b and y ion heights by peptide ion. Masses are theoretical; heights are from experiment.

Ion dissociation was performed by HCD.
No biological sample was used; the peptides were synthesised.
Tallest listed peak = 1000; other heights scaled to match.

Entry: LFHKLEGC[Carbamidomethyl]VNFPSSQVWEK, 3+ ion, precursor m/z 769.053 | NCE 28
147.113 | 67 y1
398.219 | 67 b3
462.235 | 93 y3
480.743 | 307 y8++
493.250 | 107 b8++
526.314 | 40 b4
542.784 | 93 b9++
554.277 | 107 y9++
561.303 | 40 y4
599.805 | 227 b10++
673.340 | 173 b11++
740.848 | 40 y12++
776.394 | 67 y6
863.426 | 147 y7
954.470 | 40 y16++
960.479 | 1000 y8
985.492 | 93 b8
1022.999 | 53 y17++
1084.561 | 67 b9
1107.547 | 160 y9
1198.604 | 93 b10
1221.590 | 93 y10
1320.658 | 27 y11
1345.672 | 67 b11

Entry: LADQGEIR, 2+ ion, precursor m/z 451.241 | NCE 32
175.119 | 140 y1
185.128 | 270 b2
288.203 | 260 y2
300.155 | 80 b3
359.180 | 10 y6++
417.246 | 40 y3
474.267 | 390 y4
602.326 | 570 y5
717.353 | 1000 y6
788.390 | 670 y7

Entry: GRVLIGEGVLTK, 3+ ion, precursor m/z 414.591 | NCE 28
147.113 | 110 y1
214.130 | 50 b2
248.160 | 230 y2
313.198 | 160 b3
361.245 | 280 y3
426.282 | 1000 b4
460.313 | 50 y4
517.334 | 490 y5
539.366 | 260 b5
596.388 | 230 b6
646.377 | 120 y6
703.398 | 650 y7
725.430 | 60 b7
782.452 | 110 b8
816.483 | 40 y8
881.520 | 10 b9

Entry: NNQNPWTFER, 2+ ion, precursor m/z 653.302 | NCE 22
175.119 | 90 y1
229.093 | 210 b2
304.162 | 90 y2
357.152 | 240 b3
418.208 | 70 y6++
451.230 | 170 y3
471.195 | 380 b4
475.230 | 20 y7++
539.259 | 90 y8++
552.278 | 180 y4
568.247 | 20 b5
596.281 | 80 y9++
738.357 | 70 y5
754.327 | 40 b6
835.410 | 1000 y6
855.374 | 20 b7
949.453 | 450 y7
1077.511 | 180 y8

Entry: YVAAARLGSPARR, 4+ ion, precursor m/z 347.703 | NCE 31
175.119 | 150 y1
250.159 | 40 y4++
263.139 | 20 b2
322.185 | 20 y6++
328.533 | 30 y9+++
352.212 | 100 y10+++
375.892 | 1000 y11+++
378.727 | 60 y7++
408.914 | 230 y12+++
492.297 | 20 y9++
499.310 | 10 y4
527.815 | 80 y10++
563.334 | 120 y11++

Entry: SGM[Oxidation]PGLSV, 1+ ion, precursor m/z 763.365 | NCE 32
205.118 | 40 y2
292.096 | 100 b3
318.202 | 30 y3
375.224 | 20 y4
446.170 | 130 b5
472.277 | 1000 y5
559.254 | 140 b6
619.312 | 20 y6
646.286 | 40 b7